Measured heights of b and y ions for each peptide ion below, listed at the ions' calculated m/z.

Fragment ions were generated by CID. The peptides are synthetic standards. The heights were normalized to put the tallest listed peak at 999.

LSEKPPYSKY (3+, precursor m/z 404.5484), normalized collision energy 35
549.777 <999> (y9^2), 506.261 <340> (y8^2), 555.314 <140> (b5), 201.123 <80> (b2), 754.377 <70> (y6), 441.740 <40> (y7^2), 326.687 <20> (b6^2), 377.692 <20> (y6^2)
397.208 <10> (y3), 560.271 <10> (y4)

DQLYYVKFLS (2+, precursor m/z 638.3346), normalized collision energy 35
585.813 <999> (b9^2), 756.429 <341> (y6), 782.372 <317> (b6), 919.492 <280> (y7), 494.297 <268> (y4), 357.177 <244> (b3), 593.366 <219> (y5), 520.240 <195> (b4)
244.093 <171> (b2), 1057.535 <158> (b8), 529.271 <146> (b8^2), 1032.576 <146> (y8), 683.304 <122> (b5), 1170.619 <85> (b9), 219.134 <49> (y2), 910.467 <49> (b7)
366.202 <37> (y3), 297.186 <24> (y5^2)

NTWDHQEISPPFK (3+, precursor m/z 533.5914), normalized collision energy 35
692.338 <999> (y11^2), 512.728 <264> (b8^2), 599.299 <166> (y10^2), 575.319 <125> (y5), 216.098 <69> (b2), 488.287 <69> (y4), 742.862 <55> (y12^2), 402.177 <42> (b3)
456.186 <42> (b7^2), 473.256 <42> (y8^2), 541.785 <42> (y9^2), 688.403 <42> (y6), 817.445 <28> (y7), 556.244 <14> (b9^2)

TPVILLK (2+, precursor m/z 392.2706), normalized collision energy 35
341.747 <999> (y6^2), 585.433 <380> (y5), 486.365 <150> (y4), 199.108 <110> (b2), 373.281 <110> (y3), 682.486 <110> (y6), 298.176 <50> (b3), 524.344 <50> (b5)
147.113 <40> (y1), 637.428 <40> (b6), 260.197 <30> (y2), 293.220 <20> (y5^2), 411.260 <20> (b4)

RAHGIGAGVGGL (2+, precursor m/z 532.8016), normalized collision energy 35
438.744 <999> (b10^2), 360.699 <989> (b8^2), 467.254 <849> (b11^2), 410.233 <739> (b9^2), 819.458 <460> (b9), 720.390 <410> (b8), 663.369 <380> (b7), 402.235 <230> (y5)
365.204 <210> (b3), 700.399 <210> (y9), 422.226 <200> (b4), 837.458 <170> (y10), 592.331 <140> (b6), 228.146 <130> (b2), 246.145 <120> (y3), 345.213 <100> (y4)
473.272 <90> (y6), 296.669 <70> (b6^2), 643.377 <70> (y8), 332.188 <60> (b7^2), 876.480 <50> (b10), 933.501 <50> (b11), 454.751 <40> (y11^2), 189.123 <30> (y2)
419.233 <30> (y10^2), 535.310 <20> (b5)

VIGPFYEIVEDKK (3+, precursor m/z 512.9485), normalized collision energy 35
662.843 <999> (y11^2), 719.385 <80> (y12^2), 213.160 <40> (b2), 634.332 <20> (y10^2), 275.208 <10> (y2)